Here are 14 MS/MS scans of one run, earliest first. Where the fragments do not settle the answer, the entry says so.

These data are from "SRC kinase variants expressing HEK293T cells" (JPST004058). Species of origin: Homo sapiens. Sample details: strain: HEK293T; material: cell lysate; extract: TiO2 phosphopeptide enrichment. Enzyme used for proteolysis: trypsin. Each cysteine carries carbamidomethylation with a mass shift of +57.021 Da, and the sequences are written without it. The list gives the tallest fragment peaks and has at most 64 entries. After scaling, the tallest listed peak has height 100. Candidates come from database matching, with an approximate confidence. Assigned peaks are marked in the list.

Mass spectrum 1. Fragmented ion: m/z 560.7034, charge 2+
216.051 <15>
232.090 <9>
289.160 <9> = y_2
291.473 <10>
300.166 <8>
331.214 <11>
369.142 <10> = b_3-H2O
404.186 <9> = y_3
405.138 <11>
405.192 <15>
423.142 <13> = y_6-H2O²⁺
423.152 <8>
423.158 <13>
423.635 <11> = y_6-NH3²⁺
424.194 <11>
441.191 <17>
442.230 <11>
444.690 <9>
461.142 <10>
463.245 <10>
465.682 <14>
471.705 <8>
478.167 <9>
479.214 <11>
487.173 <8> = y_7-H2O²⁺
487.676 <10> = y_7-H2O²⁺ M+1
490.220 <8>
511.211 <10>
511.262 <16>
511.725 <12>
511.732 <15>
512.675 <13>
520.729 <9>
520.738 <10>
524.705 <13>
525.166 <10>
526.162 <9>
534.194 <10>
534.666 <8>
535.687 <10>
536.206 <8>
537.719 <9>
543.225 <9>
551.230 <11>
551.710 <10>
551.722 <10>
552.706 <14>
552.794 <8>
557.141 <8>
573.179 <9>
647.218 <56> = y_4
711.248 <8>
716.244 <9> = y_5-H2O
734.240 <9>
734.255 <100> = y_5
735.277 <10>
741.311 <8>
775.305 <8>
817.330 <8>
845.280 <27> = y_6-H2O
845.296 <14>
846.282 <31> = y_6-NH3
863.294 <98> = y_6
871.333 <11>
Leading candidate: EQESY[Phospho]DNR
ID confidence: almost certain, 99%
Molecular formula: C41H62N13O22P
Error: +4.7 ppm
Explained intensity: 42%
Protein's organism: Homo sapiens
Neutral mass: 1119.392 Da

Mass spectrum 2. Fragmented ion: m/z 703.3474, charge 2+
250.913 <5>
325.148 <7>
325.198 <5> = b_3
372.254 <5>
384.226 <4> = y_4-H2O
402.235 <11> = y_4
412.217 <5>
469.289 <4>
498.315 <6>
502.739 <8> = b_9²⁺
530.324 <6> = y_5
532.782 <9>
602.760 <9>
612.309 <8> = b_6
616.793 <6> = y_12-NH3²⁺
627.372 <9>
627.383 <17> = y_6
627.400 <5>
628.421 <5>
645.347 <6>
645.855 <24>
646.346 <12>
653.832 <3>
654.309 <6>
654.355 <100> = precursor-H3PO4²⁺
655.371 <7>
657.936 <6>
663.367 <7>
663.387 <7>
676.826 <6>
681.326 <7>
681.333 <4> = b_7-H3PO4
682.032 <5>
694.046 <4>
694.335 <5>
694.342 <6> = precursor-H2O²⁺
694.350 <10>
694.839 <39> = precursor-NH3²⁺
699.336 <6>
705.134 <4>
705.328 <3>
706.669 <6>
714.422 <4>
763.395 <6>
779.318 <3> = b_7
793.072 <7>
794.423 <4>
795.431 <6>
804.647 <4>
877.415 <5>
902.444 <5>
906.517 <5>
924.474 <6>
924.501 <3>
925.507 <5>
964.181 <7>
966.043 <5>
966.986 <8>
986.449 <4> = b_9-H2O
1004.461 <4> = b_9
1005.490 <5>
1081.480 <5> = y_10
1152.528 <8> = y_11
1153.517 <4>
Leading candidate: RPATADS[Phospho]PKPSAK
ID confidence: highly likely, 95%
Molecular formula: C56H97N18O22P
Error: +2.8 ppm
Explained intensity: 45%
Protein's organism: Homo sapiens
Neutral mass: 1404.680 Da

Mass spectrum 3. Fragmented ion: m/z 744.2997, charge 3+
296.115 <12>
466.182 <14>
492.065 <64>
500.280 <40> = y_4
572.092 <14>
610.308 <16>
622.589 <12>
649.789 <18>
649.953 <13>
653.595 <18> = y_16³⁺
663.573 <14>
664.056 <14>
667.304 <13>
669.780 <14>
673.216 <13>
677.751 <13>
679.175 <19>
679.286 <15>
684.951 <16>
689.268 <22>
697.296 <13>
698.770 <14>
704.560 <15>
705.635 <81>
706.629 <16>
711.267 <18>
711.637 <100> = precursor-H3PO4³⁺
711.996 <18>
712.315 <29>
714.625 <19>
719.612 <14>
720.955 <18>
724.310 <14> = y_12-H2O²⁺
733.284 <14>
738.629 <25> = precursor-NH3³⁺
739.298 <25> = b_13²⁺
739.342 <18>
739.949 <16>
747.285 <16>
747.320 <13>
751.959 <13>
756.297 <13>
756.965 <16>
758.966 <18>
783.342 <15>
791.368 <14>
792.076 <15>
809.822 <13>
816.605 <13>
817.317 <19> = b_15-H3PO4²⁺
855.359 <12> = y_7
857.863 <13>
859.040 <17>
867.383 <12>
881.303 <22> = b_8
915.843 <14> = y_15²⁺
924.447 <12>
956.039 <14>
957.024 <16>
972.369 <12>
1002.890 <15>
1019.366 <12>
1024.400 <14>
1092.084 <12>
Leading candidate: GQSQTS[Phospho]PDHRSDTSS[Phospho]PEVR
ID confidence: less likely, 35%
Could also be: GQSQTSPDHRS[Phospho]DTSS[Phospho]PEVR [less likely, 20%]; GQSQT[Phospho]SPDHRSDTSS[Phospho]PEVR [less likely, 10%]; GQS[Phospho]QTSPDHRSDTSS[Phospho]PEVR [less likely, 5%]
Neutral mass: 2229.877 Da

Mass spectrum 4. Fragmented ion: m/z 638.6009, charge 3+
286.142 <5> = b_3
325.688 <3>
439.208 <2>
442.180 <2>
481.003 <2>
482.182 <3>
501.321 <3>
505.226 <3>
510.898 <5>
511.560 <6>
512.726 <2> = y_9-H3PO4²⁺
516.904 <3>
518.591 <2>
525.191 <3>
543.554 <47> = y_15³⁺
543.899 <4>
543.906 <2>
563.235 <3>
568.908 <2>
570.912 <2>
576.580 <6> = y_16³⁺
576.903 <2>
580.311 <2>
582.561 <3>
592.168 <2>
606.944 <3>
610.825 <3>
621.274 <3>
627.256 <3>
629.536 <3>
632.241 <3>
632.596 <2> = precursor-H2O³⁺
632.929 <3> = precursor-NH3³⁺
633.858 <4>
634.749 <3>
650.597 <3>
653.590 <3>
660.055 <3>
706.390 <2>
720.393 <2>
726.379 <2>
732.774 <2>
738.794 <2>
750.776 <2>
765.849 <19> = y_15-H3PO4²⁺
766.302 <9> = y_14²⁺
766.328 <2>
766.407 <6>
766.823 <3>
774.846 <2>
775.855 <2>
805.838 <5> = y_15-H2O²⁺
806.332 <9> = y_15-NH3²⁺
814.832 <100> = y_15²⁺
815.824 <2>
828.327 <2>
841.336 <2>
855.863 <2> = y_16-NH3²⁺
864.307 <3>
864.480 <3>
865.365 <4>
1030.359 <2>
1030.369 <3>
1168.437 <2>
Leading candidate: GEVPGGSAHY[Phospho]GGPS[Phospho]PEKK
ID confidence: about even, 55%
Neutral mass: 1912.781 Da

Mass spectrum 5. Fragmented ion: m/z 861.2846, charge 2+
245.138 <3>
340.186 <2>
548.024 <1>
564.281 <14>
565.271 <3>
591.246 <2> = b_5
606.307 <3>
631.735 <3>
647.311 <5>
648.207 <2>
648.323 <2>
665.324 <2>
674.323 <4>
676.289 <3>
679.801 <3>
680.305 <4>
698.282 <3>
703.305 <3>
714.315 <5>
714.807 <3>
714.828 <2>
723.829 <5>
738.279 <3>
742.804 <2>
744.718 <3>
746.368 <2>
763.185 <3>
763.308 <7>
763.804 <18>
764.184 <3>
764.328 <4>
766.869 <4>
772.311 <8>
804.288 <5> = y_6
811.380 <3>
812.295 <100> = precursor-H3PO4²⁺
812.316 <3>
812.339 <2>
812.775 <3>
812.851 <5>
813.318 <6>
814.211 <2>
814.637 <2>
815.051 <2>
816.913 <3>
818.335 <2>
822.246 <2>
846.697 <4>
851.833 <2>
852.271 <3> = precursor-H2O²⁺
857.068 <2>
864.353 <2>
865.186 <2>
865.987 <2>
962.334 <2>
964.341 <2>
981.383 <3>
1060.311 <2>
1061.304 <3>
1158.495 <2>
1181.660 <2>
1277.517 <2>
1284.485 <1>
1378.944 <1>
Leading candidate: LTESCCS[Phospho]S[Phospho]DAFER
ID confidence: less likely, 35%
Could also be: LTES[Phospho]CCSS[Phospho]DAFER [less likely, 15%]; LT[Phospho]ESCCSS[Phospho]DAFER [less likely, 5%]
Neutral mass: 1720.555 Da

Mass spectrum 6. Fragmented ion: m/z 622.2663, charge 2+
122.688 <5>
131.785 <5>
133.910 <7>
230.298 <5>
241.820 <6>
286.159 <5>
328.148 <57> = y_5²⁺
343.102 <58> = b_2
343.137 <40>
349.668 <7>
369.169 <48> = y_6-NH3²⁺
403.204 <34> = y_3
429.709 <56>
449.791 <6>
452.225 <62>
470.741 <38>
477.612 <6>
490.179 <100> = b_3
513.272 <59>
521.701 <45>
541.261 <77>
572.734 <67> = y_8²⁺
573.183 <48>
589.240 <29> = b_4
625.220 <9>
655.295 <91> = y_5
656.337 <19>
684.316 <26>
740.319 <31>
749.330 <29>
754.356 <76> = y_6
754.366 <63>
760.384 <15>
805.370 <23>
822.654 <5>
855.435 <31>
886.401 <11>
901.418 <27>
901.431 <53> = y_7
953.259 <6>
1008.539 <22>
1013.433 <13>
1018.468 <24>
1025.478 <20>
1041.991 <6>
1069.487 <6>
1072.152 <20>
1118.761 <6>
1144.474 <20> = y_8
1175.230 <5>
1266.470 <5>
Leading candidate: VY[Phospho]FVDHNNR
ID confidence: almost certain, 99%
Molecular formula: C52H75N16O18P
Error: -0.2 ppm
Explained intensity: 41%
Protein's organism: Homo sapiens
Neutral mass: 1242.518 Da

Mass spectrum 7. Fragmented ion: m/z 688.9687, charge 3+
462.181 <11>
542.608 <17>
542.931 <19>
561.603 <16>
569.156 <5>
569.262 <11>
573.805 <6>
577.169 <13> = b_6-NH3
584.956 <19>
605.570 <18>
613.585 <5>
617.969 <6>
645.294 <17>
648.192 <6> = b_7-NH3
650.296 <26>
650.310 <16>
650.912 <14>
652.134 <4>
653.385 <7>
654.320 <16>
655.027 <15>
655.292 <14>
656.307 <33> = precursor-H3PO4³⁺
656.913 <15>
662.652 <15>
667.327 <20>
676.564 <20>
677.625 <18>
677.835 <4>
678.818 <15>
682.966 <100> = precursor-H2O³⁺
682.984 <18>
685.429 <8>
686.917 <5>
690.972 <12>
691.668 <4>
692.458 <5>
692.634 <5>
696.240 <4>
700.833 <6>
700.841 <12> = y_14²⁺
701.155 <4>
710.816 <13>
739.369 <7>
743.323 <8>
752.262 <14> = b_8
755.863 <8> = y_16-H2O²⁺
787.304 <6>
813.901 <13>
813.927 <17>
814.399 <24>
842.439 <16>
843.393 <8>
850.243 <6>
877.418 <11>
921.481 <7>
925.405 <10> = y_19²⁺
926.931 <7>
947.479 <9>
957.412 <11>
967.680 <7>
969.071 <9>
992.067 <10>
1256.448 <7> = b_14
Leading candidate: QSS[Phospho]GPGASSGTSGDHGELVVR
ID confidence: about even, 45%
Could also be: QS[Phospho]SGPGASSGTSGDHGELVVR [less likely, 10%]
Neutral mass: 2063.884 Da

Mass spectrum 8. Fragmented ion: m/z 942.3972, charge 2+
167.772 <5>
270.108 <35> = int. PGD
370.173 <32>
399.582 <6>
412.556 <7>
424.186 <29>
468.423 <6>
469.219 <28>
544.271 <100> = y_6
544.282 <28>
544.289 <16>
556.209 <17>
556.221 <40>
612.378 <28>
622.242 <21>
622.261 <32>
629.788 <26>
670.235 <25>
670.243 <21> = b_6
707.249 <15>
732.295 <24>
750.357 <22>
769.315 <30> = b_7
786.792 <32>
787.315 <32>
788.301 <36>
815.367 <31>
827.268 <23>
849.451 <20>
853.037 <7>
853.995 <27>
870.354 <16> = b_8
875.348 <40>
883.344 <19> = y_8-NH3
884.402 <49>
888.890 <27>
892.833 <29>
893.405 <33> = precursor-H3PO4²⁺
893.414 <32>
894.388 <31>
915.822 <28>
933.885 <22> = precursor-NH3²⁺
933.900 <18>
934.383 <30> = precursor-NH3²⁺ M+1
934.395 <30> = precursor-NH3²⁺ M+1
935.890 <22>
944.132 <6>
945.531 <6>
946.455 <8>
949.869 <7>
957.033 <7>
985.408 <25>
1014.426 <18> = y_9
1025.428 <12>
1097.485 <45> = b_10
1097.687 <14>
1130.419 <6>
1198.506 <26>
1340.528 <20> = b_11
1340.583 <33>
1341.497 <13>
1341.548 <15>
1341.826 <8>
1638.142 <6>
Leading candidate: KTSAS[Phospho]DVTNIY[Phospho]PGDAGK
ID confidence: less likely, 35%
Could also be: KTS[Phospho]ASDVTNIY[Phospho]PGDAGK [less likely, 30%]; KT[Phospho]SASDVTNIY[Phospho]PGDAGK [less likely, 25%]
Protein's organism: Homo sapiens
Neutral mass: 1882.780 Da

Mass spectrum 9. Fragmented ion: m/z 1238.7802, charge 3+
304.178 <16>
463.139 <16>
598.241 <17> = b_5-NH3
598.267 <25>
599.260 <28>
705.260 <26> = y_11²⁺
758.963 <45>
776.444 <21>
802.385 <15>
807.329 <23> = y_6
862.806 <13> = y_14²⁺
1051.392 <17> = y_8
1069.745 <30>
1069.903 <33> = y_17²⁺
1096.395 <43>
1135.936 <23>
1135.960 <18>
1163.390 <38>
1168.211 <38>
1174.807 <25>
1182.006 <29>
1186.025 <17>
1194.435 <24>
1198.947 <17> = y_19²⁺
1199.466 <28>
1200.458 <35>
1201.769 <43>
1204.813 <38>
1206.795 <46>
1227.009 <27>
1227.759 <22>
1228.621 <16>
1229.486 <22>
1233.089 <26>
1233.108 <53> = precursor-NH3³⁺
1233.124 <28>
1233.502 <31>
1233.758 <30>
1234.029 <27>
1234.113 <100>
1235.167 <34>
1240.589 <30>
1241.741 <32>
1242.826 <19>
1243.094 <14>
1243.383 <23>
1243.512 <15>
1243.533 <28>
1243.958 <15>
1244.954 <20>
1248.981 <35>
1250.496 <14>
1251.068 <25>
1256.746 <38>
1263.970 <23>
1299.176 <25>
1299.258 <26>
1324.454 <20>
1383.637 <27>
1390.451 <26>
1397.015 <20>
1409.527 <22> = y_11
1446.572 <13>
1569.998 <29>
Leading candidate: QEEEVDY[Phospho]ESEEEEEREGEENDDEDMQEER
ID confidence: about even, 60%
Neutral mass: 3713.319 Da

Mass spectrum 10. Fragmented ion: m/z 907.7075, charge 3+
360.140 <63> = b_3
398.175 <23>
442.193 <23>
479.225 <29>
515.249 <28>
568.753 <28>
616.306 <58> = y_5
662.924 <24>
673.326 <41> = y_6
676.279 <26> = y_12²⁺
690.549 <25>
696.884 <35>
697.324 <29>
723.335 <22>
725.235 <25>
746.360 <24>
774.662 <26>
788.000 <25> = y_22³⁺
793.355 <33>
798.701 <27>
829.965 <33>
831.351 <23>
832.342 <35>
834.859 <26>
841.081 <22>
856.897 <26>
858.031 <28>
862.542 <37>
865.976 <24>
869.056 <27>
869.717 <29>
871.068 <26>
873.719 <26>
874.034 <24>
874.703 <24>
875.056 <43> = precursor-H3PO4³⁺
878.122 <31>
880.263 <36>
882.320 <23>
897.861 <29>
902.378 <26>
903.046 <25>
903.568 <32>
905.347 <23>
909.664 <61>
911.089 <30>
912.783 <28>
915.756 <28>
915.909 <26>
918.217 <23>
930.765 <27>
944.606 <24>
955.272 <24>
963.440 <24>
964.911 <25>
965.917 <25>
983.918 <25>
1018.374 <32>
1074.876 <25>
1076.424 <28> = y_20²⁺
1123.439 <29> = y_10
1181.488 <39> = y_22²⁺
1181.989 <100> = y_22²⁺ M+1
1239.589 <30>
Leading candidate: TEEPLGS[Phospho]PHPSGTVES[Phospho]PGEGPQDTR
ID confidence: more likely than not, 70%
Could also be: TEEPLGSPHPSGT[Phospho]VES[Phospho]PGEGPQDTR [less likely, 10%]; TEEPLGSPHPS[Phospho]GTVES[Phospho]PGEGPQDTR [less likely, 10%]
Protein's organism: Homo sapiens
Neutral mass: 2720.101 Da

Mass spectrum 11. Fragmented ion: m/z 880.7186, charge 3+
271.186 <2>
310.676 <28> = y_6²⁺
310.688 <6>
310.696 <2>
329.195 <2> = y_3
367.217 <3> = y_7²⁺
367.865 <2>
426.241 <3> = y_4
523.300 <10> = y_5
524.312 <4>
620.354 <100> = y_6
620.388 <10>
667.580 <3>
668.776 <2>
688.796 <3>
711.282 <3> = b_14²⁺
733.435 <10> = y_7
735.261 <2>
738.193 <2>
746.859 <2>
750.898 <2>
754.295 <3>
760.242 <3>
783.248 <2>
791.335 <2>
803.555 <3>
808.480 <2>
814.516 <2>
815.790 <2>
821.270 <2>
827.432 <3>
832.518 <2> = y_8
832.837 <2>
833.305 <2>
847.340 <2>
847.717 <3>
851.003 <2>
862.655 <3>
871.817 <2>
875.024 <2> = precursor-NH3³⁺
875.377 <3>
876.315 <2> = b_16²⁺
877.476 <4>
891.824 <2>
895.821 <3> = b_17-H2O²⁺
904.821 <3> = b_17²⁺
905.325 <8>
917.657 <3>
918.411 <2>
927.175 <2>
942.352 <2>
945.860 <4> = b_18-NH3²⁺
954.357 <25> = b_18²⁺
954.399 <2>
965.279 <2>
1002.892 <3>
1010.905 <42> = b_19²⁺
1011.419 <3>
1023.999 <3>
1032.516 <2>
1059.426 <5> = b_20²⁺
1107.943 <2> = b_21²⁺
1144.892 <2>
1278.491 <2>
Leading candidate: HAASYSSDSENQGSY[Phospho]SGVIPPPPGR
ID confidence: more likely than not, 80%
Could also be: HAASY[Phospho]SSDSENQGSYSGVIPPPPGR [less likely, 5%]
Protein's organism: Homo sapiens
Neutral mass: 2639.134 Da

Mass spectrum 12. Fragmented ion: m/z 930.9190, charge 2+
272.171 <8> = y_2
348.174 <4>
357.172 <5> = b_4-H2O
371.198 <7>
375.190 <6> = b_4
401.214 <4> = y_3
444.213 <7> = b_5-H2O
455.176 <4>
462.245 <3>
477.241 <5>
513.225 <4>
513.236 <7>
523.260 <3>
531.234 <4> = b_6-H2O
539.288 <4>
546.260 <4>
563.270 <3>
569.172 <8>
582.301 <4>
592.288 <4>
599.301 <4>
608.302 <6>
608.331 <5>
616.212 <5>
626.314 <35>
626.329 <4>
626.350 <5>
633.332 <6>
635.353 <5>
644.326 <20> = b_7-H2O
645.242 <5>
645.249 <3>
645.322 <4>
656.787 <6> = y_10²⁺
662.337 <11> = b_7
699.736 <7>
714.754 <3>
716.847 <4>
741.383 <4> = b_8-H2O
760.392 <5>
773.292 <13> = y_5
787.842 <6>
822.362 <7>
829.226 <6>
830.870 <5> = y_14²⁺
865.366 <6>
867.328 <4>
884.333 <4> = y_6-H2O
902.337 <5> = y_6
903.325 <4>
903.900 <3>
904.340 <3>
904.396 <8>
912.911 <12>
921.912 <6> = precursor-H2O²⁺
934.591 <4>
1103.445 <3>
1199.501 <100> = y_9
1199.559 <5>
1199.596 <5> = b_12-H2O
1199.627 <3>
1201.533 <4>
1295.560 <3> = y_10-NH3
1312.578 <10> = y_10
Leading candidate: TVSSSSLPSLEEY[Phospho]EPR
ID confidence: almost certain, 99%
Molecular formula: C76H122N19O33P
Error: +2.4 ppm
Explained intensity: 47%
Protein's organism: Homo sapiens
Neutral mass: 1859.823 Da

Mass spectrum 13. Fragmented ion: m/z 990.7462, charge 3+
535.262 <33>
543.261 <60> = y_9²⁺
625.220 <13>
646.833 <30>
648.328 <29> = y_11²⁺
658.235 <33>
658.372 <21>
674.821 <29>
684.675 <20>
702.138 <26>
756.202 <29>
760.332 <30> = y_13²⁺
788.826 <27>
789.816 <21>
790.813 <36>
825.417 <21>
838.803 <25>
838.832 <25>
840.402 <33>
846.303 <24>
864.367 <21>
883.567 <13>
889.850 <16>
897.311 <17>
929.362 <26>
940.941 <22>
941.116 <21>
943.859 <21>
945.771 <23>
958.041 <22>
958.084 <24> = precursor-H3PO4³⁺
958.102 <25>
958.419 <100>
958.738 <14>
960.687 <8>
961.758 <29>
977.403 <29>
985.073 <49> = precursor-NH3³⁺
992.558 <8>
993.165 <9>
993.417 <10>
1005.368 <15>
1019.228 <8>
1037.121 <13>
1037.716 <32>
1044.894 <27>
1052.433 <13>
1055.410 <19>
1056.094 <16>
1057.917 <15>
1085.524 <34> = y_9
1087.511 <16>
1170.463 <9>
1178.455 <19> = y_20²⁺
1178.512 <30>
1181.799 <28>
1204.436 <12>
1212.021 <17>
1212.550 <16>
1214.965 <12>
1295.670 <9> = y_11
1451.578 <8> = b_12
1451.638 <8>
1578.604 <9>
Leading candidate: LSEERTEDTDCDGS[Phospho]PLPEYFTEATK
ID confidence: about even, 50%
Neutral mass: 2969.217 Da

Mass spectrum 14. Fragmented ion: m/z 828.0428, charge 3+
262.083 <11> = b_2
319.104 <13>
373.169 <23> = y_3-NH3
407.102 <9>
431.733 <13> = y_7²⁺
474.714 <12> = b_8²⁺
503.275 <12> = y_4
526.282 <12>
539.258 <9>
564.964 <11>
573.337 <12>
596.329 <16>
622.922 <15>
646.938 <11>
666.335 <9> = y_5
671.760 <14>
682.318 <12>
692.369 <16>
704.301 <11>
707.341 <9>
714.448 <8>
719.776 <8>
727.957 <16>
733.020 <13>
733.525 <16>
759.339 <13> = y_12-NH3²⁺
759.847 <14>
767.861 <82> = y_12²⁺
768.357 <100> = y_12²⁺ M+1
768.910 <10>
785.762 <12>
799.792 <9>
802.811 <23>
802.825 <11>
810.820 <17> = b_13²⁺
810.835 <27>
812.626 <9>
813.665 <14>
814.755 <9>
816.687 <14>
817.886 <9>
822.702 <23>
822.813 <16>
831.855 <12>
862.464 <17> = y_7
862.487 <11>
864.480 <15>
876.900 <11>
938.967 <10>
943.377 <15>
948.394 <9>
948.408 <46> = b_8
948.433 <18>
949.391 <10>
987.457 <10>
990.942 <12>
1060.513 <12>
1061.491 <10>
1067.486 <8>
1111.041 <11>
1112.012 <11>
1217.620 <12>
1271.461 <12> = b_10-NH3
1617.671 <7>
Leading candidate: CTTDENKVPY[Phospho]FNAPVYLENK
ID confidence: highly likely, 90%
Molecular formula: C107H161N26O38PS
Error: +5.7 ppm
Explained intensity: 37%
Protein's organism: Homo sapiens
Neutral mass: 2481.107 Da